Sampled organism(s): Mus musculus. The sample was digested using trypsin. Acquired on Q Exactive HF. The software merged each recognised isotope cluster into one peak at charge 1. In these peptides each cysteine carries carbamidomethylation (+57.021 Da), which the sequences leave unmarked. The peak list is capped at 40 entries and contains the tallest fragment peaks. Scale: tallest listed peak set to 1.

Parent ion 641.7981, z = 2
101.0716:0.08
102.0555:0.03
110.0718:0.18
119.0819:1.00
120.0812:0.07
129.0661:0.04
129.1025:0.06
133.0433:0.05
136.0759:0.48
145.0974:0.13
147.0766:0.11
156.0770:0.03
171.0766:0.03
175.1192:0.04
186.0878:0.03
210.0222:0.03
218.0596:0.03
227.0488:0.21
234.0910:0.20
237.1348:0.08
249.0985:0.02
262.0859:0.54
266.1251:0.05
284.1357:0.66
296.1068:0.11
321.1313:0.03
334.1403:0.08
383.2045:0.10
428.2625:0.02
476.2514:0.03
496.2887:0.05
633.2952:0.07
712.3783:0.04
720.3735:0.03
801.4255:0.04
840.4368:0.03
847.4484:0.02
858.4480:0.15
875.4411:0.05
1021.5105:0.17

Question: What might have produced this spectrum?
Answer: TCYGGTFLVHQ (99%)

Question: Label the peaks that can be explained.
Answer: 101.0716 -> imm(Q), 110.0718 -> imm(H), 120.0812 -> imm(F), 129.0661 -> y1-H2O, 133.0433 -> imm(C(cam)), 136.0759 -> imm(Y), 147.0766 -> y1, 234.0910 -> a2, 237.1348 -> internal VH, 262.0859 -> b2, 266.1251 -> y2-H2O, 284.1357 -> y2, 383.2045 -> y3, 496.2887 -> y4, 801.4255 -> y7, 840.4368 -> y8-H2O, 858.4480 -> y8, 1021.5105 -> y9

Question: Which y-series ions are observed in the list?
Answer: y1, y2, y3, y4, y7, y8 and y9.

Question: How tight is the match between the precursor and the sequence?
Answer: From the calculated m/z, 641.7979, an error of +0.3 ppm follows.

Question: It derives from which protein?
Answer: FLYWCH-type zinc finger-containing protein 1 (Flywch1, Q8CI03), residues 238 to 248.

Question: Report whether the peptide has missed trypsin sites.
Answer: No site was missed.